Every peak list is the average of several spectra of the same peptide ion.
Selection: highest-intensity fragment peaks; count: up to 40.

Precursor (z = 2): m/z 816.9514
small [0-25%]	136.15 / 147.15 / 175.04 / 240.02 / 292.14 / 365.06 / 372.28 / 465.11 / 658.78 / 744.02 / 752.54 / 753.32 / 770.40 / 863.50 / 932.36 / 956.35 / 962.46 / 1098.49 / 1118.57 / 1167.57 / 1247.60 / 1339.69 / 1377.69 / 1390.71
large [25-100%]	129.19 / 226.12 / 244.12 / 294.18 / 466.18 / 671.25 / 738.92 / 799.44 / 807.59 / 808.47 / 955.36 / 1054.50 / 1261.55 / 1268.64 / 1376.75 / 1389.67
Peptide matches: {"KQEEGVVTNLYKPK": "firm, 99%"}
Elemental formula: C73H121N19O23
Theoretical neutral mass: 1631.8883 Da
Cleavages seen: 9 of 13
Residues whose order the peaks leave open: K1-Q2, G5-V6, T8-L10
Peaks accounted for:
244.12: y2
129.19: y1-H2O or b2^2
1376.75: y12
807.59: precursor-H2O^2
1389.67: b12
671.25: b6
226.12: y2-H2O
1261.55: b11
240.02: b2-NH3
962.46: y8
744.02: b13^2 or y13-H2O^2
1098.49: b10
372.28: y3
147.15: y1
863.50: y7
753.32: b7-NH3
136.15: Y immonium
770.40: b7
1377.69: y12 13C
1247.60: y11
1390.71: b12 13C
1118.57: y10

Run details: The biological source of the sample is Zea mays. Fragmentation type: HCD. Expect fragment mass errors of up to 0.5 m/z.